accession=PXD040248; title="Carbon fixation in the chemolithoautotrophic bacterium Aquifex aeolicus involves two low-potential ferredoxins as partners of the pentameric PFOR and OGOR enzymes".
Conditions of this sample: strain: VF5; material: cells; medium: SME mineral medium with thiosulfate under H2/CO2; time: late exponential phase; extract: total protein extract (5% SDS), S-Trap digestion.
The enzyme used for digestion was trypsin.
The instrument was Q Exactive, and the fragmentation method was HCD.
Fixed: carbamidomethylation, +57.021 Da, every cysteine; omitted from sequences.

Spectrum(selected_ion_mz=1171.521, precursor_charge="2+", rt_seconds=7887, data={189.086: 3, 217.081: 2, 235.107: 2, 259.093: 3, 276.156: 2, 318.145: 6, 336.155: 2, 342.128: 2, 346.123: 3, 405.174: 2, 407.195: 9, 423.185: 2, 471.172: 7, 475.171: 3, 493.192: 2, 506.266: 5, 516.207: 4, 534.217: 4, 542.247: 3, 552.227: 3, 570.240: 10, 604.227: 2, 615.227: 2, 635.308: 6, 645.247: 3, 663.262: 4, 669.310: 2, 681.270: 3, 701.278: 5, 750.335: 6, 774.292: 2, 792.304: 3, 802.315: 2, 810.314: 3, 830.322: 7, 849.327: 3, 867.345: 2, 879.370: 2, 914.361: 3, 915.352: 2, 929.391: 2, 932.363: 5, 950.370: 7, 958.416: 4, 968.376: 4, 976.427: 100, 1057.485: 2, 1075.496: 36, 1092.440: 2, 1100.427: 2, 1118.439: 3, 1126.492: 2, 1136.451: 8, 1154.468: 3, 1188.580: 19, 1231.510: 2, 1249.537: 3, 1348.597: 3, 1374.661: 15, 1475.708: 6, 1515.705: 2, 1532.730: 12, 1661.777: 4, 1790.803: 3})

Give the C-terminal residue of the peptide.
K, that is, lysine.

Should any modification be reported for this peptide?
Modifications to report: none.

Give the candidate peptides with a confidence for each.
STFSEEEGTWIVPEDEVMEK, 0.99

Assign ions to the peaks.
b2 (189.09) | int. SE (217.08) | int. FS (235.11) | int. EE (259.09) | y2 (276.16) | b3-H2O (318.15) | b3 (336.16) | int. PED (342.13) | int. SEE (346.12) | b4-H2O (405.17) | y3 (407.20) | b4 (423.19) | int. PEDE (471.17) | int. FSEE (493.19) | y4 (506.27) | b5-H2O (534.22) | b5 (552.23) | int. PEDEV (570.24) | y5 (635.31) | b6-H2O (663.26) | b6 (681.27) | int. PEDEVM (701.28) | y6 (750.34) | b7-H2O (792.30) | b7 (810.31) | b8-H2O (849.33) | b8 (867.35) | y7 (879.37) | b9-H2O (950.37) | y8-H2O (958.42) | b9 (968.38) | y8 (976.43) | y9-H2O (1057.49) | y9 (1075.50) | b10-H2O (1136.45) | b10 (1154.47) | y10 (1188.58) | b11-H2O (1249.54) | b12-H2O (1348.60) | y11 (1374.66) | y12 (1475.71) | y13-NH3 (1515.71) | y13 (1532.73) | y14 (1661.78) | y15 (1790.80)

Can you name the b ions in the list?
b2, b3, b4, b5, b6, b7, b8, b9 and b10.

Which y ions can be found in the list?
y2, y3, y4, y5, y6, y7, y8, y9, y10, y11, y12, y13, y14 and y15.

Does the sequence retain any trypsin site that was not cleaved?
The peptide contains none.